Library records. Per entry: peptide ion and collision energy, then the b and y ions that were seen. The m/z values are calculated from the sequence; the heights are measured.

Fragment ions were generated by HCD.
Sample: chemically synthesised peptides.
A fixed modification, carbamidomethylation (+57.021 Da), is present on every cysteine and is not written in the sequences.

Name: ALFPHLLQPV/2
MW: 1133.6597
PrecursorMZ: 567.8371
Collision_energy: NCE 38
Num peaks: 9
118.086 3 y1
185.128 11 b2
215.139 100 y2
332.197 2 b3
532.319 3 y9++
566.309 10 b5
679.393 13 b6
792.477 8 b7
920.535 4 b8

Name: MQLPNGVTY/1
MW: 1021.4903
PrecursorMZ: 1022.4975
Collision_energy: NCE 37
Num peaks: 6
182.081 6 y1
260.106 100 b2
283.129 25 y2
373.190 13 b3
641.308 3 b6
650.314 16 y6

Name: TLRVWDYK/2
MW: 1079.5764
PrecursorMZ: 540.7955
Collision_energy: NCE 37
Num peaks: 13
147.113 31 y1
215.139 4 b2
310.176 40 y2
371.240 10 b3
386.211 1 b6++
425.203 2 y3
470.309 4 b4
611.282 1 y4
656.388 6 b5
710.351 2 y5
771.415 100 b6
866.452 2 y6
934.478 7 b7

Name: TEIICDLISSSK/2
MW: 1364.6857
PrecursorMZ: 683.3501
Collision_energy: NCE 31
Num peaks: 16
147.113 9 y1
231.098 100 b2
234.145 5 y2
321.177 5 y3
344.182 43 b3
408.209 24 y4
455.221 3 y8++
457.266 4 b4
511.763 5 y9++
521.293 8 y5
568.305 3 y10++
634.377 8 y6
749.404 15 y7
909.435 55 y8
1022.519 41 y9
1135.603 21 y10

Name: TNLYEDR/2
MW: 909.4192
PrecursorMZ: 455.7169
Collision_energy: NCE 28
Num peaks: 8
175.119 13 y1
216.098 89 b2
290.146 17 y2
329.182 17 b3
419.188 83 y3
582.252 98 y4
695.336 100 y5
809.379 11 y6

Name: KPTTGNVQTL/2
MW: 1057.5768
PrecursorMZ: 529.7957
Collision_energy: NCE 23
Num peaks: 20
132.102 14 y1
226.155 4 b2
233.150 87 y2
300.161 1 b6++
327.203 2 b3
349.695 7 b7++
361.208 10 y3
413.725 20 b8++
428.250 3 b4
460.277 1 y4
464.248 54 b9++
485.272 1 b5
599.315 14 b6
631.341 1 y6
698.383 37 b7
732.389 1 y7
826.442 100 b8
833.436 1 y8
927.489 17 b9
930.489 1 y9